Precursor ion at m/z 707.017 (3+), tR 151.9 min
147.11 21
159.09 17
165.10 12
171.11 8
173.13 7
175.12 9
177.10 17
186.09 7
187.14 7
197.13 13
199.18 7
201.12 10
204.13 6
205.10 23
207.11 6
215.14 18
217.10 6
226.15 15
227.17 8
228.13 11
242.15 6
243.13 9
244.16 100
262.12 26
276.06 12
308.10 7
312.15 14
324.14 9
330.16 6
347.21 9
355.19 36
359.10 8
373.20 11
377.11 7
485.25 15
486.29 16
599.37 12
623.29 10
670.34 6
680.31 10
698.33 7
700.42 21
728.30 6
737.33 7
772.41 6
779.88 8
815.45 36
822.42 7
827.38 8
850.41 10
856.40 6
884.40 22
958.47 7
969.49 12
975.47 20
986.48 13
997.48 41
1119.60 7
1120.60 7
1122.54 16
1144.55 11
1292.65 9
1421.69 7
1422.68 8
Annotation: y1 147.11; immonium W 159.09; GL internal 171.11; a2 177.10; TL-CO internal 187.14; TL-H2O internal 197.13; LL-CO internal 199.18; b2 205.10; TL internal 215.14; y2-H2O 226.15; LL internal 227.17; GGL internal 228.13; LE internal 243.13; y2 244.16; b3 262.12; C(cam)D internal 276.06; FC(cam) internal 308.10; DTL-H2O internal 312.15; WH internal 324.14; DTL internal 330.16; y3-H2O 355.19; C(cam)DT-H2O internal 359.10; y3 373.20; C(cam)DT internal 377.11; y4 486.29; y5 599.37; a6 670.34; b6 698.33; y6 700.42; y13^2 779.88; y7 815.45; b7 827.38; a8 856.40; b8 884.40; a9 969.49; y8 975.47; y17^2 986.48; b9 997.48; y9 1122.54; b10 1144.55; y11 1292.65; y12 1421.69; y12 isotope 1422.68
Best candidate: FGGLWHEGIFC(cam)DTLLEPK
Probability: 99%
PTMs: carbamidomethylation on C11 | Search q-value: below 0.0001 | Neutral mass: 2118.029 Da | Residues the ladder does not order: L4-W5

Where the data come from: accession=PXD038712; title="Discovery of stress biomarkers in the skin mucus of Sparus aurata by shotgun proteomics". This one is from Sparus aurata. The protease used was trypsin. MS instrument: Q Exactive.